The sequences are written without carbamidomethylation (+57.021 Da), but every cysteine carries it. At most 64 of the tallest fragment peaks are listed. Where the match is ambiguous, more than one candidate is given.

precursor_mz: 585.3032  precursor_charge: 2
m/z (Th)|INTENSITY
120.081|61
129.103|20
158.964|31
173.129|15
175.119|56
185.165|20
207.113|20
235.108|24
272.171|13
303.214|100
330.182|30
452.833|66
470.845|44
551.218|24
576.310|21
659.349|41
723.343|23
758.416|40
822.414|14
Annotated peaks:
175.119 → y1 +R
303.214 → y2 +K
576.310 → y5 +ASD
723.343 → y6 +M(+15.99)
822.414 → y7 +V
235.108 → b2 +FS
659.349 → y6-CH4SO
758.416 → y7-CH4SO
330.182 → b3-H2O
207.113 → a2
120.081 → imm. F
Best hit: FSIVM(+15.99)ASDKR (99%)
Formula: C50H84N14O16S
Calculated mass: 1168.5910 Da
Precursor mass error: +0.7 ppm
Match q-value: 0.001
Precursor neutral mass: 1168.592 Da

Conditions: The sample analysed here came from Rattus norvegicus. The sample: method: nanoLC-MS/MS, data-dependent acquisition, label-free. Digested with trypsin.